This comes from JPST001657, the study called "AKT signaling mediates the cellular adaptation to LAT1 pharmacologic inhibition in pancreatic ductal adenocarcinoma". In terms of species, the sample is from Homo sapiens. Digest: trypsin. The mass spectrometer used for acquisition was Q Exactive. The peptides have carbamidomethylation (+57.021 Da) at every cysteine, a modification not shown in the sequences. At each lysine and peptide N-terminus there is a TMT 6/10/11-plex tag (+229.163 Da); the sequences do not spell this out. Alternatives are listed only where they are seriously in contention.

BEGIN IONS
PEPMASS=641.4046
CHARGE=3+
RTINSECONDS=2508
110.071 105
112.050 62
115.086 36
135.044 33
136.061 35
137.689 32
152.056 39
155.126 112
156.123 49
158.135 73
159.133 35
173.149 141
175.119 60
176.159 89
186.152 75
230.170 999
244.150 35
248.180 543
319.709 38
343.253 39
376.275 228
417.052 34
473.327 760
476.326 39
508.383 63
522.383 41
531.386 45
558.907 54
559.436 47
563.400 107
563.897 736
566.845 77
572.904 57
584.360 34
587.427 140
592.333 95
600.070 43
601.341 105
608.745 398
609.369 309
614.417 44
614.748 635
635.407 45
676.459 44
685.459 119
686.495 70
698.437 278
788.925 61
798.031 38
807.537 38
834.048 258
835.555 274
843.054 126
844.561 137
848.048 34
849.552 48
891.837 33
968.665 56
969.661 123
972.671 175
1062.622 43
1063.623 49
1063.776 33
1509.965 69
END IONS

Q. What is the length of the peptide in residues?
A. The peptide has 8 residues.

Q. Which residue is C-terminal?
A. Lysine, i.e. K.

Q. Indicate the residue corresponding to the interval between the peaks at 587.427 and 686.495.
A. The observed gap, 99.068, agrees with the residue mass of valine (V), 99.068.

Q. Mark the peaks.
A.
ion	m/z
y1+ +K	376.275
y2+ +P	473.327
y4+ +PQ	698.437
b1+ +K	587.427
b2+ +V	686.495
b3++ +K	522.383
y3-NH3+	584.360
b4-H3PO4++	563.897
b6-H3PO4++	676.459
a1+	559.436
prec-H3PO4+++	608.745
intact tag	230.170

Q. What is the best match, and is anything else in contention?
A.
#1 KVKT[Phospho]PQPK - very strong, 99%

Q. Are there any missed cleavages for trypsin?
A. n = 2; after K1 and K3.

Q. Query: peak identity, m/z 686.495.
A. m/z 686.495 corresponds to b2+, i.e. the first 2 residues (KV), charge 1+.

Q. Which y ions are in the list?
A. y1, y2 and y4.

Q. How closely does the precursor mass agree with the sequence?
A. The expected m/z is 641.4052, making the error -0.9 ppm.